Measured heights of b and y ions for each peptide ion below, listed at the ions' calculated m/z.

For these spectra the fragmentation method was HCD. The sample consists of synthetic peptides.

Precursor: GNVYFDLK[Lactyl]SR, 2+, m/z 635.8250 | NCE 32
136.074/999 = imm(Y)
172.072/600 = b2
175.119/773 = y1
262.151/85 = y2
271.140/240 = b3
434.203/31 = b4
462.267/102 = y3
550.293/21 = y8²⁺
575.351/149 = y4
581.272/10 = b5
607.314/17 = y9²⁺
696.299/5 = b6
837.446/458 = y6
1000.510/401 = y7
1009.499/4 = b8
1099.578/93 = y8

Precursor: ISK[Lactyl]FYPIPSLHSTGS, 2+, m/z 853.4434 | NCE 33
201.123/110 = b2
401.239/219 = b3
488.210/355 = y5
548.308/91 = b4
601.294/79 = y6
688.326/37 = y7
711.371/41 = b5
785.379/999 = y8
808.424/60 = b6
898.463/67 = y9
995.516/676 = y10
1158.579/353 = y11
1305.647/156 = y12

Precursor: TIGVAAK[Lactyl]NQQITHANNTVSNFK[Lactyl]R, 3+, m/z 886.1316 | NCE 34
175.119/255 = y1
215.139/655 = b2
272.160/965 = b3
371.229/144 = b4
375.235/91 = y2
414.235/21 = b8²⁺
442.266/67 = b5
522.303/70 = y3
636.346/109 = y4
680.342/81 = y11²⁺
723.378/442 = y5
730.866/70 = y12²⁺
787.408/56 = y13²⁺
822.447/120 = y6
851.437/59 = y14²⁺
915.466/82 = y15²⁺
923.495/190 = y7
972.488/350 = y16²⁺
1037.537/191 = y8
1072.546/277 = y17²⁺
1083.579/25 = b10
1108.064/311 = y18²⁺
1143.583/519 = y19²⁺
1151.580/440 = y9
1193.117/38 = y20²⁺
1221.628/300 = y21²⁺
1222.617/999 = y10
1359.676/439 = y11
1460.724/600 = y12
1573.808/191 = y13
1701.867/81 = y14
1829.925/26 = y15
1943.968/27 = y16

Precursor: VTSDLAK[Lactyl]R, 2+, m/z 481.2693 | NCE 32
175.119/199 = y1
201.123/319 = b2
280.182/11 = y4²⁺
288.155/10 = b3
337.695/28 = y5²⁺
375.235/68 = y2
381.211/29 = y6²⁺
394.213/24 = b7²⁺
403.182/41 = b4
446.272/214 = y3
559.356/254 = y4
674.383/157 = y5
761.415/999 = y6
862.463/352 = y7

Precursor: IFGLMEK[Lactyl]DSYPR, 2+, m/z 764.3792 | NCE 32
175.119/431 = y1
261.160/539 = b2
272.172/476 = y2
318.181/999 = b3
419.209/99 = y6²⁺
431.265/69 = b4
435.235/169 = y3
522.267/525 = y4
547.265/9 = b9²⁺
549.250/91 = y8²⁺
562.306/7 = b5
637.294/295 = y5
677.323/72 = b11²⁺
837.410/384 = y6
891.464/50 = b7
966.453/682 = y7
1006.491/13 = b8
1093.523/41 = b9
1097.493/624 = y8
1210.577/96 = y9
1256.587/23 = b10
1267.599/896 = y10
1414.667/137 = y11

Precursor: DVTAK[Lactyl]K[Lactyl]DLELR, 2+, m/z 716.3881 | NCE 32
175.119/960 = y1
215.103/861 = b2
288.203/607 = y2
316.150/490 = b3
387.187/249 = b4
417.246/186 = y3
523.298/782 = y7²⁺
530.330/317 = y4
558.817/191 = y8²⁺
587.304/192 = b5
609.340/267 = y9²⁺
629.332/39 = b10²⁺
645.357/815 = y5
658.875/58 = y10²⁺
787.420/48 = b6
845.473/999 = y6
902.447/10 = b7
1045.589/740 = y7
1116.626/485 = y8
1217.674/281 = y9

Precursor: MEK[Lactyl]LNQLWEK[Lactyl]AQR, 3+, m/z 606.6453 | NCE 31
175.119/381 = y1
261.090/59 = b2
287.669/75 = y4²⁺
303.178/215 = y2
344.670/195 = b5²⁺
352.190/52 = y5²⁺
374.215/222 = y3
408.700/167 = b6²⁺
445.230/40 = y6²⁺
461.206/306 = b3
501.772/12 = y7²⁺
574.331/700 = y4
688.333/145 = b5
703.373/671 = y5
722.861/24 = b10²⁺
758.379/37 = b11²⁺
779.423/42 = y11²⁺
816.392/351 = b6
822.409/15 = b12²⁺
889.453/999 = y6
929.476/84 = b7
1002.537/258 = y7
1115.555/5 = b8
1130.595/6 = y8
1244.598/22 = b9